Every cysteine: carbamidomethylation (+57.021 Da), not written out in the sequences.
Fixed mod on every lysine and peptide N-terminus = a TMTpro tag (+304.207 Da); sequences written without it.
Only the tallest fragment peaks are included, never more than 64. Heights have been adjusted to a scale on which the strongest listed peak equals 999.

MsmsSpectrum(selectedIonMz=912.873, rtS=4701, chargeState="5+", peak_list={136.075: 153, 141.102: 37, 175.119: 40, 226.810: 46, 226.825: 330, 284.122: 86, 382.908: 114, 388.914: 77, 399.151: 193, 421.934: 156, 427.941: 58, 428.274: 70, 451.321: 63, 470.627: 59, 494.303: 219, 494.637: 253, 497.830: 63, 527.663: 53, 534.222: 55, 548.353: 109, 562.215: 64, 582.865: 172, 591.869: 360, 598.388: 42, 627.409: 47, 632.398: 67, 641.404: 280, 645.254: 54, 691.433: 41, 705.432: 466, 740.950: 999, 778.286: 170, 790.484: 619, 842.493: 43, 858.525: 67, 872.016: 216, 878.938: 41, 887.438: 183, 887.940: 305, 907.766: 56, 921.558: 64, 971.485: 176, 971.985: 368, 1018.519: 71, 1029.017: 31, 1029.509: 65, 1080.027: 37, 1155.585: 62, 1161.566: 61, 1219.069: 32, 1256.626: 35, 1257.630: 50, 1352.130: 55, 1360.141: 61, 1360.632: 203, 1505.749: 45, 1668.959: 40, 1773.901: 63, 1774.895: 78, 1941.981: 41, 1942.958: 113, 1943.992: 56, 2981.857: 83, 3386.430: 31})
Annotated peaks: 175.119: y1 +R | 1018.519: y9 | 1155.585: y10 +H | 1256.626: y11 +T | 1773.901: y16 | 887.438: y16++ | 1941.981: y18 +PA | 971.485: y18++ | 1029.017: y19++ +D | 1360.141: y25++ | 497.830: b4++ | 548.353: b5++ +T | 591.869: b6++ +S | 641.404: b7++ +V | 705.432: b8++ +Q | 740.950: b9++ +A | 790.484: b10++ +V | 872.016: b11++ +Y | 921.558: b12++ +V | 1257.630: b30+++ | 878.938: y16-NH3++ | 582.865: b6-H2O++ | 632.398: b7-H2O++ | 284.122: int. PAD | 399.151: int. PADD | 562.215: int. PADDY | 136.075: imm(Y) | 887.940: y16++ iso1 | 971.985: y18++ iso1 | 1774.895: y16 iso1
Best match: KGSITSVQAVYVPADDYTDPAPATTFTHLDATTNLDR
Estimated confidence: 0.90
Not ruled out: -
PTMs: only the fixed ones; Elemental formula: C189[13C]14H317N47[15N]4O67; Calculated mass: 4559.3317 Da; Intensity explained: 65%; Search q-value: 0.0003; Protein: ATP synthase subunit beta (atpD, Q6MGM7); Taxon: Bdellovibrio bacteriovorus; Neutral mass: 4559.329 Da; Order taken from the database: K1-I4, P13-T18, P20-A21, P22-F26, L29-D30, A31-D36

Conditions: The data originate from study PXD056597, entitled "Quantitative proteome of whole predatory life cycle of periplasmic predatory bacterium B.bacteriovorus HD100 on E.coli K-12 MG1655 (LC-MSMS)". The material is from Bdellovibrio bacteriovorus HD100. Conditions of this sample: strain: HD100 and K-12 MG1655; material: cell pellet; genotype: wild type; medium: Ca/HEPES buffer. For digestion, trypsin was used. The instrument was Orbitrap Fusion Lumos.